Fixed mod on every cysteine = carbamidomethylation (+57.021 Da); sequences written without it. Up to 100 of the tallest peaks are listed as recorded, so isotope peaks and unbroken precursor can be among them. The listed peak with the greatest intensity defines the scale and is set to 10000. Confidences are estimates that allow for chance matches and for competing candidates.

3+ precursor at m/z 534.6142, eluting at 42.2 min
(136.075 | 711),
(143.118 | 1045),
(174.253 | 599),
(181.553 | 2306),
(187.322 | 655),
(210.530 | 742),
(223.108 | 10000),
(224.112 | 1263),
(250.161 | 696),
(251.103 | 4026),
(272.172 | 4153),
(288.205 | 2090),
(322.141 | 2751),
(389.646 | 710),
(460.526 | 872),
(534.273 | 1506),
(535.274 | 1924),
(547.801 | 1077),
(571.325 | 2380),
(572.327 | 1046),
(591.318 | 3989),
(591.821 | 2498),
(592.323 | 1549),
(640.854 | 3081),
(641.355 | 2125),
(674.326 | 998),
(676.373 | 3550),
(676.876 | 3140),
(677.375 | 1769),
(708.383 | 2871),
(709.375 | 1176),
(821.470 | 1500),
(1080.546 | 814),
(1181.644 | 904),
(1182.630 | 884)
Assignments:
272.17 y2 +PR
571.33 y5 +GIE
708.38 y6 +H
821.47 y7 +L
547.80 y10++ +SSV
1181.64 y11 +S
591.32 y11++
640.85 y12++ +V
676.37 y13++ +A
251.10 b2 +SY
322.14 b3 +A
223.11 a2
136.08 imm Y
224.11 a2 isotope
572.33 y5 isotope
591.82 y11++ isotope
592.32 y11++ 2nd isotope
641.36 y12++ isotope
676.88 y13++ isotope
677.38 y13++ 2nd isotope
Match: SYAVSSSVLHGIEPR, firm
Molecular formula: C70H112N20O23
Monoisotopic mass: 1600.8209 Da
Intensity explained: 76%
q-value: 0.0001
Organism: Homo sapiens
Measured neutral mass: 1600.821 Da
Stretches of unproven order: S1-Y2, S6-V8, G11-E13, P14-R15

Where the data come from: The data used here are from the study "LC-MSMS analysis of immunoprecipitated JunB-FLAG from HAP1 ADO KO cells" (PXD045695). Material from Homo sapiens was analysed. Conditions of this sample: strain: HAP1; material: cells; genotype: ADO knockout, transfected with JUNB-FLAG plasmid; health: chronic myelogenous leukemia derived cell line; treatment: non-targeting control siRNA; dose: 25 nM siRNA; medium: IMDM; extract: JUNB-FLAG immunoprecipitation (Flag-Trap), Arg-C digest. Instrument = Orbitrap Eclipse; fragmentation = HCD.